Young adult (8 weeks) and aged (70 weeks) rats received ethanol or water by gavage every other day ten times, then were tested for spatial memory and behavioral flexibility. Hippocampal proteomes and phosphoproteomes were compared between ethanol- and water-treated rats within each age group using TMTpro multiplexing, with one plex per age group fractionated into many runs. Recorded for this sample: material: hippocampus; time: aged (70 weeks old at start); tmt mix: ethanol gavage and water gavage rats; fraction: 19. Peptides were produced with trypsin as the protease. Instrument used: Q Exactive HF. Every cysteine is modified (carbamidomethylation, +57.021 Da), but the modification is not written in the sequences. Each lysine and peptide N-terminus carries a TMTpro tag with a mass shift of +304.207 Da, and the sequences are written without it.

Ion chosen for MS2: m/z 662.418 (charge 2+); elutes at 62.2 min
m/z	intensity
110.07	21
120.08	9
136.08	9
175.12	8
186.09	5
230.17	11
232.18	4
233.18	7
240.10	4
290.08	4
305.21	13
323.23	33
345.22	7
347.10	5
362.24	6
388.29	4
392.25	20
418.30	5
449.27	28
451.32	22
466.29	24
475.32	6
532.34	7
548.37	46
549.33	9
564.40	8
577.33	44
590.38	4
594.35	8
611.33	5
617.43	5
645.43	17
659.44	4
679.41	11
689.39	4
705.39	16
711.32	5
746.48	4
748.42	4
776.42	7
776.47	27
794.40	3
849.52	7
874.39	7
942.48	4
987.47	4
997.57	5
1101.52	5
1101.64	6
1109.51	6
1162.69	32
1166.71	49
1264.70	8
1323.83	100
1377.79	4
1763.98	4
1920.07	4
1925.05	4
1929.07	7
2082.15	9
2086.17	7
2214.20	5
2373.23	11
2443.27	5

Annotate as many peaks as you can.
  451.32 y1 +K
  548.37 y2 +P
  679.41 y3 +M
  849.52 y5 +GI
  362.24 b1 +G
  475.32 b2 +I
  532.34 b3 +G
  645.43 b4 +I
  776.47 b5 +M
  617.43 a4
  1323.83 precursor
  305.21 cleaved tag

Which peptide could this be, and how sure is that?
GIGIMPK - 0.99

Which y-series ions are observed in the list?
y1, y2, y3 and y5.

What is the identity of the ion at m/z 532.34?
Ion: b3. m/z: 532.34. Corresponds to the first 3 residues (GIG), charge 1+.